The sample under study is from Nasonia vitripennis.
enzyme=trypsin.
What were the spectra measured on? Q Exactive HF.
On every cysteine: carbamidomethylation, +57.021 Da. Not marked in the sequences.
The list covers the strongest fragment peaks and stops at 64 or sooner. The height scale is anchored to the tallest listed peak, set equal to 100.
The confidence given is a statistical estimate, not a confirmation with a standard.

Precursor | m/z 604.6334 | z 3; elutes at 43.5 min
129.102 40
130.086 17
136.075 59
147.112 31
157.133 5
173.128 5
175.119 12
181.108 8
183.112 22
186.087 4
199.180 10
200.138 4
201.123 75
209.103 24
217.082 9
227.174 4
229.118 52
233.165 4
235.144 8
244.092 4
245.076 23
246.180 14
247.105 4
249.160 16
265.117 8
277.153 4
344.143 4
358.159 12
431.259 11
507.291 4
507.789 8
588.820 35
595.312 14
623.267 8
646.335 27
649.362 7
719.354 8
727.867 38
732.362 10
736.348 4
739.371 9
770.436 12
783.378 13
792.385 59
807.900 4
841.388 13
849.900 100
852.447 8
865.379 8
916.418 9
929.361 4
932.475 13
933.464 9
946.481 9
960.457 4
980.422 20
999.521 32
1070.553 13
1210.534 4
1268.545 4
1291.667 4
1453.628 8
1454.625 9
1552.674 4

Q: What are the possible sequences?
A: IDEYDYSRPIEGQVK
Certainty: 99%

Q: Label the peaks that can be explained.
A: 147.11 [y1]; 246.18 [y2]; 431.26 [y4]; 770.44 [y7]; 507.29 [y9^2]; 588.82 [y10^2]; 1291.67 [y11]; 646.34 [y11^2]; 727.87 [y12^2]; 792.39 [y13^2]; 849.90 [y14^2]; 229.12 [b2]; 358.16 [b3]; 129.10 [y1-18]; 130.09 [y1-17]; 719.35 [y12-17^2]; 783.38 [y13-18^2]; 841.39 [y14-17^2]; 201.12 [a2]; 186.09 [int. GQ]; 217.08 [int. DE-28]; 245.08 [int. DE]; 136.08 [imm Y]